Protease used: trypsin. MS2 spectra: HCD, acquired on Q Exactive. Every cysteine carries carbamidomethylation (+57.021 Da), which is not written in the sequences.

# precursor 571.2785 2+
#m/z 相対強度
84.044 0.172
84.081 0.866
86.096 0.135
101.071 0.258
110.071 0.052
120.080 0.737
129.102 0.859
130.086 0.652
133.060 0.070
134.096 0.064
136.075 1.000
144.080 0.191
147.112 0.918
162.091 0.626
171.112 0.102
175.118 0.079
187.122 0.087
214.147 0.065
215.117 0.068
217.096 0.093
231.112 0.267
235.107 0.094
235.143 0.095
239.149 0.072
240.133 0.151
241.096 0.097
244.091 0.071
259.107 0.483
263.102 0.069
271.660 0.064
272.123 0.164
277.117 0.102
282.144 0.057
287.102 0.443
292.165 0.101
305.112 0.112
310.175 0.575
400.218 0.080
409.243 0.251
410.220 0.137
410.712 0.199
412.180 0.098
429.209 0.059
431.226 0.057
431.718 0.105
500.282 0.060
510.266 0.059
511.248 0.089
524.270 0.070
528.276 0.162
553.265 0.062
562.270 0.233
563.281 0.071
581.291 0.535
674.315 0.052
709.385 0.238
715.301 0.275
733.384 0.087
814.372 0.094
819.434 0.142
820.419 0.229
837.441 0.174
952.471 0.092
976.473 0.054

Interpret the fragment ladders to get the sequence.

Precursor neutral mass is 1140.542 Da (m/z 571.2785, charge state 2+).

We read the y series from the C-terminus, starting from water plus a proton (19.018):
y1 147.112: +128.094 = K
y2 310.175: +163.063 = Y
y3 409.243: +99.068 = V
y4 524.270: +115.027 = D
y5 581.291: +57.021 = G
y6 709.385: +128.094 = K
y7 837.441: +128.056 = Q
y8 952.471: +115.030 = D
Spacing between the final y ion and MH+: 189.08 = F with the terminal +42.01

The peptide in the match is [+42.0106]-FDQKGDVYK, at 1140.545 Da by calculation.

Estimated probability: 0.90
Matched peaks:
136.075 → immonium Y
147.112 → y1
84.081 → immonium K-17
129.102 → y1-18
120.080 → immonium F
130.086 → y1-17
162.091 → a1
310.175 → y2
581.291 → y5
287.102 → b2-18
715.301 → b6-18
101.071 → immonium Q
409.243 → y3
709.385 → y6
562.270 → precursor-18^2
820.419 → y7-17
410.712 → y7-17^2
837.441 → y7
84.044 → immonium Q-17
272.123 → internal-GDV
819.434 → y7-18
410.220 → y7-18^2
305.112 → b2
277.117 → a2
292.165 → y2-18
814.372 → b7-18
952.471 → y8
400.218 → internal-KGDV
563.281 → y5-18
244.091 → internal-DQ
524.270 → y4
429.209 → internal-DQKG
282.144 → y5-18^2